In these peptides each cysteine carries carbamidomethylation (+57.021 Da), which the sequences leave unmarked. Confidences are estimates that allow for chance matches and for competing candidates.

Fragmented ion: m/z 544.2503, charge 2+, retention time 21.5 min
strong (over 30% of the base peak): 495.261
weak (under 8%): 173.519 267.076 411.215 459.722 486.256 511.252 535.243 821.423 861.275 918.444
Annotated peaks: -
Interpretation: no reliable match
Precursor neutral mass: 1086.486 Da

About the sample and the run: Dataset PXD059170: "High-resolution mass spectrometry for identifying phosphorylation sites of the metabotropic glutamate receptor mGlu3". Taxonomy: Homo sapiens. Experimental condition: strain: HEK293F; material: purified mGlu3-beta-arrestin1-scFv30 protein complex; genotype: co-expression of FLAG-mGlu3, beta-arrestin1-scFv30 and GRK2; medium: SMM293-TII expression medium; time: 48 h post-transfection; extract: Fe-NTA phosphopeptide enrichment of tryptic digest. Enzyme used for proteolysis: trypsin. For these measurements the instrument was Orbitrap Fusion and fragmentation was done by CID.